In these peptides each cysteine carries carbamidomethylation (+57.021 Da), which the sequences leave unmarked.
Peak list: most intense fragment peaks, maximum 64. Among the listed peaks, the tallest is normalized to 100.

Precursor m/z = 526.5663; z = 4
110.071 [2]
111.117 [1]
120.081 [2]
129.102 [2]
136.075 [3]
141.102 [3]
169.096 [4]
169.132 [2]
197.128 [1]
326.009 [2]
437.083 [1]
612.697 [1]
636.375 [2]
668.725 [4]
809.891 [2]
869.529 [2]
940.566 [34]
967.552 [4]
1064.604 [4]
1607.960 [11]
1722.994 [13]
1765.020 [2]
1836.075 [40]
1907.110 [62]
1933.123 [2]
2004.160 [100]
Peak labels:
940.566  y9
1607.960  y15
1722.994  y16
1836.075  y17
612.697  y17^3
1907.110  y18
636.375  y18^3
2004.160  y19
668.725  y19^3
197.128  b2
169.132  a2
141.102  internal PA-28
169.096  internal PA
Putative IDs:
1) VPAIDLARVLDLGPITRRGA	good
Calculated mass: 2102.2324 Da | Intensity explained: 91% | Bonds covered: 6 of 19 | From protein: Pancreatic secretory granule membrane major glycoprotein GP2 (GP2, P55259) | Location: 486-505 | Precursor neutral mass: 2102.236 Da

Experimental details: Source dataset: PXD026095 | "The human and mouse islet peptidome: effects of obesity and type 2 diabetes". The study's record names Homo sapiens and Mus musculus. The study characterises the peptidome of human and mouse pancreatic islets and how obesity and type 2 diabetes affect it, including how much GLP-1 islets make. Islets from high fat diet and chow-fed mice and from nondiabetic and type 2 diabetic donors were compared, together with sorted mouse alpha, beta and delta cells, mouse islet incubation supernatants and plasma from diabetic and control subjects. No digest: the peptides were measured without adding a protease. Instrument used: Q Exactive.